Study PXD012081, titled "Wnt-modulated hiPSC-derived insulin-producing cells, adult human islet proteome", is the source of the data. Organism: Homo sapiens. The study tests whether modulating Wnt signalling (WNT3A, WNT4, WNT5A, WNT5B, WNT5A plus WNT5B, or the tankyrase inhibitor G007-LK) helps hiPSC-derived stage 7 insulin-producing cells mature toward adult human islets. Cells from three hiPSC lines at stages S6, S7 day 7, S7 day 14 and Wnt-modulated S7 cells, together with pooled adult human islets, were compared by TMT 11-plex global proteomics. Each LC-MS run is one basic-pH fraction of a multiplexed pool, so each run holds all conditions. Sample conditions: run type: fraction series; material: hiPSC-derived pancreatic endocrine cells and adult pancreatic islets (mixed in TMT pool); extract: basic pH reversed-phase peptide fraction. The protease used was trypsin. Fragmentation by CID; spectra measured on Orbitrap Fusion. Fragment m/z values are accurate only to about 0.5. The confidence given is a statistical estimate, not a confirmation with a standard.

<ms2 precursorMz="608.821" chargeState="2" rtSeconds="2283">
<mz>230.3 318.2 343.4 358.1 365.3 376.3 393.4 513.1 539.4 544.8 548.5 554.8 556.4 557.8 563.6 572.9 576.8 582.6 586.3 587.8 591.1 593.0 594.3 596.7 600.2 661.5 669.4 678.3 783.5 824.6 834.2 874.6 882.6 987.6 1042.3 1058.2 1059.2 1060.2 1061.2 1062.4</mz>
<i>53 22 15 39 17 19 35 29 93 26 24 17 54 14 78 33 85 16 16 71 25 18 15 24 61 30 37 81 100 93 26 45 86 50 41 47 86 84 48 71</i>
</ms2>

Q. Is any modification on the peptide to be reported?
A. Yes, the following: a TMT 6/10/11-plex tag on the N-terminus and carbamidomethylation on C6.

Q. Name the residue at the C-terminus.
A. That is arginine (R).

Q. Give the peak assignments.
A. 548.5 is y4, 661.5 is y5, 824.6 is y6, 393.4 is b1, 556.4 is b2, 669.4 is b3, 783.5 is b4, 882.6 is b5, 318.2 is y2-NH3, 365.3 is a1, 600.2 is p-H2O++

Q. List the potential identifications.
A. [+229.1629]-YYINVC[+57.0215]R
Chance of being right: 99%
Next best: nothing close

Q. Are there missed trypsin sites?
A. No missed sites.